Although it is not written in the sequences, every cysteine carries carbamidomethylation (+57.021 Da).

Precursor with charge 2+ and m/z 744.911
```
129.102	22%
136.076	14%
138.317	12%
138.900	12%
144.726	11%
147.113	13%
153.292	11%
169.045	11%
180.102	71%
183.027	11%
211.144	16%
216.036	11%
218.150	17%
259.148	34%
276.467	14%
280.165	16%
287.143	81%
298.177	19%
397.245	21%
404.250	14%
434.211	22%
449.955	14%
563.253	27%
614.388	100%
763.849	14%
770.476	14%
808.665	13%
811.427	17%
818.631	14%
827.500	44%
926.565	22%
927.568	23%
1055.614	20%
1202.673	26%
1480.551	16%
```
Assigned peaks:
m/z 147.113: y(1) +K
m/z 218.150: y(2) +A
m/z 404.250: y(4) +SV
m/z 614.388: y(6) +PL
m/z 770.476: y(8) +GV
m/z 827.500: y(9) +G
m/z 926.565: y(10) +V
m/z 1055.614: y(11) +E
m/z 1202.673: y(12) +F
m/z 287.143: b(2) +[+26.0157]-IM[+15.9949]
m/z 434.211: b(3) +F
m/z 563.253: b(4) +E
m/z 129.102: y(1)-H2O
m/z 259.148: a(2)
m/z 211.144: internal-PL
m/z 280.165: internal-PLS-H2O
m/z 298.177: internal-PLS
m/z 397.245: internal-VPLS
m/z 927.568: y(10) isotope
Sequence: [+26.0157]-IM[+15.9949]FEVGGVPLSVAK (good)
Mods: an acetaldehyde adduct on the N-terminus and oxidation on M2; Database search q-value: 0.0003; Protein: Large ribosomal subunit protein uL16 (rplP, A5FMZ3); Residues: 104-117; Taxon: Flavobacterium johnsoniae; Measured neutral mass: 1487.807 Da; Residues whose order the peaks leave open: I1-M2, G7-V8, P9-L10, S11-V12

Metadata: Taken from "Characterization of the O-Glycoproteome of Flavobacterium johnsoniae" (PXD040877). This sample is of Flavobacterium johnsoniae UW101 origin. Recorded for this sample: strain: UW101; extract: SDS-PAGE gel bands, trypsin digest. Digestion of the proteins employed trypsin. For these measurements the instrument was Orbitrap Fusion Lumos.